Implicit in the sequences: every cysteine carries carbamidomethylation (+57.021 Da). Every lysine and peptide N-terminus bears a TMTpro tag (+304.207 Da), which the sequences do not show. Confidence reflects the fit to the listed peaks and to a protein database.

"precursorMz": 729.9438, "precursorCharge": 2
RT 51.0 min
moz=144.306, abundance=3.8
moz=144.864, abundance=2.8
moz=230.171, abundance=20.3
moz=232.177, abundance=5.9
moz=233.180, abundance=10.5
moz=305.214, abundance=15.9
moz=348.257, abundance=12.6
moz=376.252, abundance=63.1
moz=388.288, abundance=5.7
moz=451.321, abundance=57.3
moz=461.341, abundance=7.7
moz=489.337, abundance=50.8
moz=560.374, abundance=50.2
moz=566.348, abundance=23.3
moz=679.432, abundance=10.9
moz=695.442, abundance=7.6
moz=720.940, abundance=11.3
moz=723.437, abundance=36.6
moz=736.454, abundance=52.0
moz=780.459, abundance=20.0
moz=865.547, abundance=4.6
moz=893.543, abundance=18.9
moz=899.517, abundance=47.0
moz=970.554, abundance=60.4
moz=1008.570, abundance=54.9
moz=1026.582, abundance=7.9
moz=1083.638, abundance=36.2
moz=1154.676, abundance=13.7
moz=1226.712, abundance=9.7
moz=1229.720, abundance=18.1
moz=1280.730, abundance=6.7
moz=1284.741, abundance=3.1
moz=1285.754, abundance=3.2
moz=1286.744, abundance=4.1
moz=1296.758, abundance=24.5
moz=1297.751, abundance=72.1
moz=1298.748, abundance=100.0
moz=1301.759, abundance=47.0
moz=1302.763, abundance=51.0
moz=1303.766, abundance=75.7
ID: AIAYGLDK
Reliability: 85%
Could also be: ALAYGLDK, 10%
Leucine and isoleucine cannot be told apart here.
Theoretical neutral mass: 1457.8739 Da
Error: -0.6 ppm
Explained intensity: 57%
Bonds covered: 7 of 7
Peptide ends: one end was not made by the enzyme
Residues the ladder does not order: none
Interpreted peaks (top candidate): 305.214 is intact tag, 348.257 is a(1), 376.252 is b(1), 451.321 is y(1), 461.341 is a(2), 489.337 is b(2), 560.374 is b(3), 566.348 is y(2), 679.432 is y(3), 695.442 is a(4), 720.940 is precursor-H2O^2+, 723.437 is b(4), 736.454 is y(4), 780.459 is b(5), 865.547 is a(6), 893.543 is b(6), 899.517 is y(5), 970.554 is y(6), 1008.570 is b(7), 1083.638 is y(7)

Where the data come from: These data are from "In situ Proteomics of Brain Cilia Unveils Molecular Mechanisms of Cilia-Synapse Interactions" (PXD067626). Species sampled: Mus musculus. The digest was prepared with trypsin. Fragmentation by HCD.